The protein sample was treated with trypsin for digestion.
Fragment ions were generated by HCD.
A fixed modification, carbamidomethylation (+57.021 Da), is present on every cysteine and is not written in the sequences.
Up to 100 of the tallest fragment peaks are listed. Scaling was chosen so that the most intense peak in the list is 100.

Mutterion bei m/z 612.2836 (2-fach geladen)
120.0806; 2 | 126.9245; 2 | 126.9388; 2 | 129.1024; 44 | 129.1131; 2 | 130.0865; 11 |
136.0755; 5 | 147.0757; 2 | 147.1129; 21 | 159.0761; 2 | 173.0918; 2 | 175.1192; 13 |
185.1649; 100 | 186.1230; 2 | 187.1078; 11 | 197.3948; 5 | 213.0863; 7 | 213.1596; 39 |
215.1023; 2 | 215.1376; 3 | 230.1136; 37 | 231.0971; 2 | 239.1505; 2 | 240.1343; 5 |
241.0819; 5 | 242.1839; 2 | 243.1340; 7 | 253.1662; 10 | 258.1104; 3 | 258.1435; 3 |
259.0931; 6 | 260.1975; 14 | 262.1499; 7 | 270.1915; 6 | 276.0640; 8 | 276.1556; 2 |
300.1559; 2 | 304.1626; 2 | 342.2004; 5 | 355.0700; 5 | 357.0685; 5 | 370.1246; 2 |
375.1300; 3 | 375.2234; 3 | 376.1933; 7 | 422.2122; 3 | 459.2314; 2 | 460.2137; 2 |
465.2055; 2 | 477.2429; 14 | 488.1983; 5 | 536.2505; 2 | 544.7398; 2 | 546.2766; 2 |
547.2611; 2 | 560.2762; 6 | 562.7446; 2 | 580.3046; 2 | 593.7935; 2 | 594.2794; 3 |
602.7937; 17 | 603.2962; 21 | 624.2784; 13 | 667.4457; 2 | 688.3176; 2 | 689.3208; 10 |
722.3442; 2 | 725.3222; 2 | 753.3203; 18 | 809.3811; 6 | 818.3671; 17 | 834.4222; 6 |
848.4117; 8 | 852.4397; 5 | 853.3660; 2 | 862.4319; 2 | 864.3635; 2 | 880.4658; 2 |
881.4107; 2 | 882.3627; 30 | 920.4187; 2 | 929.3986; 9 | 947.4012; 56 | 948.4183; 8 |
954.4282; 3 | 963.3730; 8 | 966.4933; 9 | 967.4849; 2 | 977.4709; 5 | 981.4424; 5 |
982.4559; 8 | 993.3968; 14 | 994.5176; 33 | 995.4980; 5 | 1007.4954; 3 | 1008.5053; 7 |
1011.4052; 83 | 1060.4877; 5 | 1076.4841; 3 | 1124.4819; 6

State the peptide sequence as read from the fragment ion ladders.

The precursor m/z of 612.2836 at charge 2+ translates to a neutral mass of 1222.553 Da.

From a start of water plus a proton (19.018), the y ions read from the C-terminal end:
y1 175.1192: +156.1014 = R
y2 262.1499: +87.0307 = S
y3 376.1933: +114.0434 = N
y4 477.2429: +101.0496 = T
y5 624.2784: +147.0355 = M(+15.99)
y6 753.3203: +129.0419 = E
y7 882.3627: +129.0424 = E
y8 1011.4052: +129.0425 = E
y9 1124.4819: +113.0767 = L/I
From: last y ion; to: whole peptide (MH+); difference: 99.08 = V

b series | from N-terminus | start H+ (1.007):
b2 213.1596: +212.1523 = possibly L/I + V (order not shown)
b3 342.2004: +129.0408 = E

Sequence matched: VIEEEM(+15.99)TNSR (theoretical mass 1222.550 Da). Note that the steps do not separate L from I.

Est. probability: 0.99
Ion assignments: imm(R) (129.1131); y1 (175.1192); a2 (185.1649); b2 (213.1596); y2 (262.1499); b3 (342.2004); y3 (376.1933); y4-H2O (459.2314); y4-NH3 (460.2137); y4 (477.2429); y5-CH4SO (560.2762); y9++ (562.7446); y5 (624.2784); y6-CH4SO (689.3208); y6 (753.3203); y7-CH4SO (818.3671); y7-H2O (864.3635); y7 (882.3627); y8-CH4SO (947.4012); y8-H2O (993.3968); y8 (1011.4052); y9-CH4SO (1060.4877); y9 (1124.4819)